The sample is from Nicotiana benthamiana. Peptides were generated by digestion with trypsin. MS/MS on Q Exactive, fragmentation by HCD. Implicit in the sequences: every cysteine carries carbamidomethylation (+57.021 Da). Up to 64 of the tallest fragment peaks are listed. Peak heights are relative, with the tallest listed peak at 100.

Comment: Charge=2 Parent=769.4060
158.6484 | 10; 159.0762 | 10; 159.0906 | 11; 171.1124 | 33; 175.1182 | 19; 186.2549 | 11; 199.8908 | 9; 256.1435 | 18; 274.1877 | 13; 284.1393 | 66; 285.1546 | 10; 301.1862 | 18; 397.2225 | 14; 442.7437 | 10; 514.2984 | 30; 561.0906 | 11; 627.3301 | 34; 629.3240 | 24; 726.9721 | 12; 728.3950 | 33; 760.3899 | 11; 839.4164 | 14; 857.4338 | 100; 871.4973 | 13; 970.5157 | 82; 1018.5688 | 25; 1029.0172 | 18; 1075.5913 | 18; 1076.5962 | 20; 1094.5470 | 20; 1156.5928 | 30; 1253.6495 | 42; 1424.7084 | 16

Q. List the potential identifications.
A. GLNPWIEVDGGVGPK (confidence 99%)

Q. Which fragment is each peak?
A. {"301.1862": "y3", "514.2984": "y6", "629.3240": "y7", "728.3950": "y8", "857.4338": "y9", "970.5157": "y10", "1156.5928": "y11", "1253.6495": "y12", "627.3301": "y12^2", "171.1124": "b2", "285.1546": "b3", "839.4164": "y9-18", "760.3899": "parent-18^2", "256.1435": "int(PW-28)", "284.1393": "int(PW)", "397.2225": "int(PWI)", "159.0906": "immonium W"}

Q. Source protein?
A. ribulose-phosphate 3-epimerase (LOC104244652, A0A1U7Y5L6, Nicotiana sylvestris), residues 224 to 238 (not unique: other genes encoding it, 1).

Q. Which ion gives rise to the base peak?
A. m/z 857.4338 is labelled y9, which refers to the last 9 residues (EVDGGVGPK), charge 1+.